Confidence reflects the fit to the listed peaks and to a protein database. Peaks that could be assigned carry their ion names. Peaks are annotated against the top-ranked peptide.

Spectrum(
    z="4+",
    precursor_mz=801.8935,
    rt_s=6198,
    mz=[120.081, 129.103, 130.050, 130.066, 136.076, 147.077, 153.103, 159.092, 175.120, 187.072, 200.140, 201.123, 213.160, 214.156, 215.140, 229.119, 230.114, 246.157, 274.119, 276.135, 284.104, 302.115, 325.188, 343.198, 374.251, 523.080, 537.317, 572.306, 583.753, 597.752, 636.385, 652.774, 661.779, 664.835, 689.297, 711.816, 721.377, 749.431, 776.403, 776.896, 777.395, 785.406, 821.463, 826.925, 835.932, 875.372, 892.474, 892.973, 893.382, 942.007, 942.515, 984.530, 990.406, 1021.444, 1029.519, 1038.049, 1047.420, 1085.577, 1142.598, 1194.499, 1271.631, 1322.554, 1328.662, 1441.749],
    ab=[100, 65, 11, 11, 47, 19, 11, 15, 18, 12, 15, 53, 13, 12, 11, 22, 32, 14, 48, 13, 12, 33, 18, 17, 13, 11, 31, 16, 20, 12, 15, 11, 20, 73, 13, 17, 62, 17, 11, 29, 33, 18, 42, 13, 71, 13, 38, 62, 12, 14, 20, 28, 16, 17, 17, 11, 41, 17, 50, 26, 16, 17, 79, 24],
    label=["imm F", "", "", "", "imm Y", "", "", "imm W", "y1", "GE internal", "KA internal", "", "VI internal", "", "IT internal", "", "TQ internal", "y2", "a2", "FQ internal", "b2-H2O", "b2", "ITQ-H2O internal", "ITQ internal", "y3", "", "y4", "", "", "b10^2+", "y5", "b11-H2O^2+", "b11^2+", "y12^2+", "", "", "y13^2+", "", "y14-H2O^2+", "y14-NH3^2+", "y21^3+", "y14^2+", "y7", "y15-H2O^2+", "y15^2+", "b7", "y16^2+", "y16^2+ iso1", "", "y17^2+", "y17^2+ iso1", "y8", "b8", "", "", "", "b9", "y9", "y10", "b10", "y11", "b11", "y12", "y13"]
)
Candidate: DWGEKC[Carbamidomethyl]VDGFQVITQIGEGTYGQVYKAR
Confidence: 99%
Not ruled out: none
Molecular formula: C142H214N38O45S | Calculated mass: 3203.5346 Da | Mass error: +3.2 ppm | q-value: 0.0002 | Source protein: Cyclin-dependent kinase 12 (LOC113492083, A0A7E5VA88) | Position in protein: 491-518 | Protein's organism: Trichoplusia ni | Neutral mass: 3203.545 Da

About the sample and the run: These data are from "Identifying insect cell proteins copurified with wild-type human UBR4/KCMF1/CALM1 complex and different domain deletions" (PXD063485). Sample: Trichoplusia ni. The proteins were cleaved with Asp-N. Tandem mass spectra were obtained on Orbitrap Exploris 480 by means of HCD fragmentation.